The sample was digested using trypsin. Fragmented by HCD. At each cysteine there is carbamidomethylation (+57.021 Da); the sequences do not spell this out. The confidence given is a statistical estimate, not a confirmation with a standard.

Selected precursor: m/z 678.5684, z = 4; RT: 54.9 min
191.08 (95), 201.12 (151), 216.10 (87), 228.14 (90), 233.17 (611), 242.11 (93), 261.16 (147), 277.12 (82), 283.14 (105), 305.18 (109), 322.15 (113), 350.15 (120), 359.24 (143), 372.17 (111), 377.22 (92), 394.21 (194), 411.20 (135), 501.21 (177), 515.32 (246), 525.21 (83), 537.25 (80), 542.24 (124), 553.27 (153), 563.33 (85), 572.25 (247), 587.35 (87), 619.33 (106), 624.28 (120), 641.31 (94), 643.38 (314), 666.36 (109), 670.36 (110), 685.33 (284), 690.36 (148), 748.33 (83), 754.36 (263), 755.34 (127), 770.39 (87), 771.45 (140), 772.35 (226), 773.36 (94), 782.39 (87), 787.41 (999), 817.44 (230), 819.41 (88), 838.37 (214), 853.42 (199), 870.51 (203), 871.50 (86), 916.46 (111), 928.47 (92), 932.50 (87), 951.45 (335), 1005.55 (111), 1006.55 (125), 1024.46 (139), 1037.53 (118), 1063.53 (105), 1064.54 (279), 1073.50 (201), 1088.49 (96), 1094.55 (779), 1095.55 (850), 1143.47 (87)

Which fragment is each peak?
y7	787.41
b6	685.33
b7-H2O	754.36
b5	572.25
b7	772.35
b10	1073.50
b8-H2O	853.42
y7^2+	394.21
b4	501.21
y6	690.36
int. PANQ	411.20
int. PANQM	542.24
b3	372.17
y8	916.46
y5	619.33
y9	1063.53
int. PAN	283.14
int. PANQMV	641.31
y3	377.22
y7-NH3	770.39
b10^2+	537.25

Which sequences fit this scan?
AYHEALSVSDITNSCFEPANQMVK
Chance of being right: 0.99